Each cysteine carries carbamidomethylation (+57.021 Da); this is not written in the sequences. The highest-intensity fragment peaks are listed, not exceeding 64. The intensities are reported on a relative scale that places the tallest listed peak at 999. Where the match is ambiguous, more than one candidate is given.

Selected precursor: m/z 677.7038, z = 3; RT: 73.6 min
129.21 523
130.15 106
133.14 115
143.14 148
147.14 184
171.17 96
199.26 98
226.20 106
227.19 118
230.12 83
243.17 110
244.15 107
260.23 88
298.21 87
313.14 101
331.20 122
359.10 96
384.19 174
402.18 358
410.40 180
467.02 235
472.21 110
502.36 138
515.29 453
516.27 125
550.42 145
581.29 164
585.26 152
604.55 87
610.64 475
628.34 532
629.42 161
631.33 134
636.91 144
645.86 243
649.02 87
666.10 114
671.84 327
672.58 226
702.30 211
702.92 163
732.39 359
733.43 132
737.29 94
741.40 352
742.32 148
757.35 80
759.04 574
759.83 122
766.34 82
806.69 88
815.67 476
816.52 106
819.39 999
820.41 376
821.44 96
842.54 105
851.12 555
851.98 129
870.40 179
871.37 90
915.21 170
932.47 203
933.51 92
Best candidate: SDKAILLENDLSTENKLK
Certainty: high, 99%
Modified residues: none; Chemical formula: C87H151N23O32; Calculated monoisotopic mass: 2030.0895 Da; Mass error: +0.0 ppm; Explained intensity: 70%; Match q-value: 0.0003; Observed mass: 2030.090 Da; Residues whose order the peaks leave open: S1-D2, N9-D10, N15-K16
Matched peaks:
129.21 523 ?
130.15 106 ?
133.14 115 ?
143.14 148 ?
147.14 184 y1
171.17 96 ?
199.26 98 ?
226.20 106 ?
227.19 118 ?
230.12 83 ?
243.17 110 y2-NH3
244.15 107 ?
260.23 88 y2
298.21 87 ?
313.14 101 b3-H2O
331.20 122 b3
359.10 96 ?
384.19 174 b4-H2O
402.18 358 b4
410.40 180 y7²⁺
467.02 235 ?
472.21 110 ?
502.36 138 y4
515.29 453 b5
516.27 125 b5 iso1
550.42 145 b10²⁺
581.29 164 y10²⁺
585.26 152 ?
604.55 87 ?
610.64 475 y16³⁺
628.34 532 b6
629.42 161 b6 iso1
631.33 134 y5
636.91 144 ?
645.86 243 y11²⁺
649.02 87 ?
666.10 114 ?
671.84 327 precursor-H2O³⁺
672.58 226 ?
702.30 211 y12²⁺
702.92 163 ?
732.39 359 y6
733.43 132 y6 iso1
737.29 94 ?
741.40 352 b7
742.32 148 b7 iso1
757.35 80 ?
759.04 574 y13²⁺
759.83 122 ?
766.34 82 ?
806.69 88 ?
815.67 476 y14²⁺
816.52 106 ?
819.39 999 y7
820.41 376 y7 iso1
821.44 96 ?
842.54 105 ?
851.12 555 y15²⁺
851.98 129 ?
870.40 179 b8
871.37 90 b8 iso1
915.21 170 y16²⁺
932.47 203 y8
933.51 92 y8 iso1

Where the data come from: Proteins were proteolysed with trypsin. Fragment ions were generated by HCD. Fragments were measured at unit resolution, so match them within 0.5 m/z.